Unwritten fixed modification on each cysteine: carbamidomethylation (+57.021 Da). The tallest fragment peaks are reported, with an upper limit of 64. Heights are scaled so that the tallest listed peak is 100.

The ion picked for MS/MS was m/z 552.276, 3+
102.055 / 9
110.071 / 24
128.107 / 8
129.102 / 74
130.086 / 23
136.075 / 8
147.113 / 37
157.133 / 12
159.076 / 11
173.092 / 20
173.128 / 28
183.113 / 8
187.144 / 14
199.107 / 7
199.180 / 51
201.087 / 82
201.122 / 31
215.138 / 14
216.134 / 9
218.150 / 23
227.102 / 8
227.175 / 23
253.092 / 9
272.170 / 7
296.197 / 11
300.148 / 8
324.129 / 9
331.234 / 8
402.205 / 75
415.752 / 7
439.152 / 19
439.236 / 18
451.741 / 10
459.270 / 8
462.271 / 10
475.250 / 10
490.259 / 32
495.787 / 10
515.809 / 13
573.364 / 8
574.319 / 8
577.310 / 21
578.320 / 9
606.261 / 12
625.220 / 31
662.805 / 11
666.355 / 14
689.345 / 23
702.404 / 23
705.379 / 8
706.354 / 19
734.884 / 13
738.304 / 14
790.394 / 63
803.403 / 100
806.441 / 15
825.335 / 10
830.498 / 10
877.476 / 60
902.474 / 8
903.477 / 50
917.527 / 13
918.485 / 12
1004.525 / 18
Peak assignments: E immonium at 102.055, H immonium at 110.071, y1-H2O at 129.102, y1-NH3 at 130.086, y1 at 147.113, a2 at 159.076, y2-NH3 at 201.122, y2 at 218.150, b3 at 324.129, y3 at 331.234, y7^2+ at 415.752, b4 at 439.152, y8^2+ at 459.270, y13^3+ at 490.259, y9^2+ at 515.809, y5 at 573.364, b11^2+ at 606.261, b6 at 625.220, b12^2+ at 662.805, y12^2+ at 666.355, y6 at 702.404, y13^2+ at 734.884, b7 at 738.304, y14-H2O^2+ at 790.394, b8 at 825.335, y7 at 830.498, y8 at 917.527
Putative IDs:
#1 GEHDADISKEEILAK: 99%
Theoretical neutral mass: 1653.8210 Da
Intensity explained: 40%
Bonds covered: 12 of 14
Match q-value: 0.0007
Termini: one end was not made by the enzyme

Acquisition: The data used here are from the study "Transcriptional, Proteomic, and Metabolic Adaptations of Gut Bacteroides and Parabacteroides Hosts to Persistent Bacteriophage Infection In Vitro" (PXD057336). Peptides were produced with trypsin as the protease. Data were collected with HCD fragmentation on Orbitrap Exploris 480.